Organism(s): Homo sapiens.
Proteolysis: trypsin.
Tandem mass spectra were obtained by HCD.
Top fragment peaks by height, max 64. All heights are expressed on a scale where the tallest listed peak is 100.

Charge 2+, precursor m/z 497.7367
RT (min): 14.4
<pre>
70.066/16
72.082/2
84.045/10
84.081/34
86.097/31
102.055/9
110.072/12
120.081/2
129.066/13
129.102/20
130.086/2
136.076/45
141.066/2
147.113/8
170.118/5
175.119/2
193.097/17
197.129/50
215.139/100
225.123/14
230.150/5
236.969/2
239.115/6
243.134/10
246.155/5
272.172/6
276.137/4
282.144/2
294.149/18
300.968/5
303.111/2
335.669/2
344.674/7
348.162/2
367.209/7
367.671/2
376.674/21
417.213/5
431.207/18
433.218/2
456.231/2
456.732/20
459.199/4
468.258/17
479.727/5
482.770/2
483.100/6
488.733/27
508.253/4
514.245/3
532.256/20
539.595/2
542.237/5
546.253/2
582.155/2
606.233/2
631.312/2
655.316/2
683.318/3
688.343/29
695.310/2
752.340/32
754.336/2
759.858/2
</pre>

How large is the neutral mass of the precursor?
The m/z less the proton mass (1.00728), all multiplied by 2, is 993.459 Da.

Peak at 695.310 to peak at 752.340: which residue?
Here the gap is 57.030, a match for glycine (G) with its residue mass of 57.021.

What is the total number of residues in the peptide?
Number of residues: 8.

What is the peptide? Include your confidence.
#1 EIGYTHM(+15.99)K, probability 99%

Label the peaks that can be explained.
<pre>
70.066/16 ?
72.082/2 ?
84.045/10 imm. E-H2O
84.081/34 imm. K-NH3
86.097/31 imm. L/I
102.055/9 a1
110.072/12 imm. H
120.081/2 ?
129.066/13 ?
129.102/20 y1-H2O
130.086/2 y1-NH3
136.076/45 imm. Y
141.066/2 ?
147.113/8 y1
170.118/5 ?
175.119/2 ?
193.097/17 ?
197.129/50 ?
215.139/100 a2
225.123/14 b2-H2O
230.150/5 y2-CH4SO
236.969/2 ?
239.115/6 int(TH)
243.134/10 b2
246.155/5 ?
272.172/6 ?
276.137/4 y2-H2O
282.144/2 b3-H2O
294.149/18 y2
300.968/5 ?
303.111/2 ?
335.669/2 ?
344.674/7 y6-CH4SO(2+)
348.162/2 y5(2+)
367.209/7 y3-CH4SO
367.671/2 y6-H2O(2+)
376.674/21 y6(2+)
417.213/5 ?
431.207/18 y3
433.218/2 y7(2+)
456.231/2 ?
456.732/20 ?
459.199/4 int(GYTH)
468.258/17 y4-CH4SO
479.727/5 ?
482.770/2 ?
483.100/6 ?
488.733/27 parent-H2O(2+)
508.253/4 ?
514.245/3 y4-H2O
532.256/20 y4
539.595/2 ?
542.237/5 ?
546.253/2 b5-H2O
582.155/2 ?
606.233/2 ?
631.312/2 ?
655.316/2 ?
683.318/3 b6-H2O
688.343/29 y6-CH4SO
695.310/2 y5
752.340/32 y6
754.336/2 ?
759.858/2 ?
</pre>

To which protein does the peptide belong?
Replication factor C subunit 2 (RFC2, P35250), residues 319 to 326.

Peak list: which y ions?
y1, y2, y3, y4, y5, y6 and y7.

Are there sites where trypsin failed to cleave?
No, none.

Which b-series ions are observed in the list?
b2.